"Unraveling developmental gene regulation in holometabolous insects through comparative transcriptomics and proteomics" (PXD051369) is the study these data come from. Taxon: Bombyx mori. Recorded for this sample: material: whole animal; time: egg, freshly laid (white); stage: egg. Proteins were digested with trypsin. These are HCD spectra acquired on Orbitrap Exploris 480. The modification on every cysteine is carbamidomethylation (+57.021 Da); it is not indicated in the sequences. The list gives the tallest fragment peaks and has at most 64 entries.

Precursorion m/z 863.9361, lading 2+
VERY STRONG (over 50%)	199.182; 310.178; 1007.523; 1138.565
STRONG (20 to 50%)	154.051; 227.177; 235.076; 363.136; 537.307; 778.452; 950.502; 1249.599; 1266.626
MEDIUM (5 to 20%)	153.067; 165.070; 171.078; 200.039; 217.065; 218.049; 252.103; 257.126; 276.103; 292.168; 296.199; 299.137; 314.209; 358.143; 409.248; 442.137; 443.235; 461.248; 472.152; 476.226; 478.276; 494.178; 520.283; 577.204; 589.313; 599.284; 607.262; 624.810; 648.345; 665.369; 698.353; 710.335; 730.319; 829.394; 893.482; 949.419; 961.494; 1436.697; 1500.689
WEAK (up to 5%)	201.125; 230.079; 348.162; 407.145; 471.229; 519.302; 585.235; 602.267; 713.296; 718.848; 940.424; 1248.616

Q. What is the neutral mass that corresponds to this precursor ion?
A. 1725.858 Da, i.e. (m/z − 1.00728) × 2.

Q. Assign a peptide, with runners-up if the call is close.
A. IISM(ox)QMGGDLQQVYK, probability 99%

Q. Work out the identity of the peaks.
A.
* 199.182 = a2
* 201.125 = IS internal
* 217.065 = SM(ox)-H2O internal
* 227.177 = b2
* 230.079 = GGD internal
* 235.076 = SM(ox) internal
* 257.126 = QQ internal
* 276.103 = M(ox)Q internal
* 292.168 = y2-H2O
* 296.199 = b3-H2O
* 310.178 = y2
* 314.209 = b3
* 348.162 = ISM(ox) internal
* 363.136 = SM(ox)Q internal
* 407.145 = M(ox)QM internal
* 409.248 = y3
* 443.235 = b4-H2O
* 461.248 = b4
* 494.178 = SM(ox)QM internal
* 520.283 = y4-NH3
* 537.307 = y4
* 624.810 = y11-H2O++
* 648.345 = y5-NH3
* 665.369 = y5
* 778.452 = y6
* 893.482 = y7
* 949.419 = b9
* 950.502 = y8
* 1007.523 = y9
* 1138.565 = y10
* 1248.616 = y11-H2O
* 1249.599 = y11-NH3
* 1266.626 = y11
* 1436.697 = y13-CH4SO
* 1500.689 = y13

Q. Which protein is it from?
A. arginine kinase (AK, K4PWX1), residues 259 to 273 (not unique: other genes encoding it, 1).

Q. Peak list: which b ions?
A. b2, b3, b4 and b9.

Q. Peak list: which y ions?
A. y2, y3, y4, y5, y6, y7, y8, y9, y10, y11 and y13.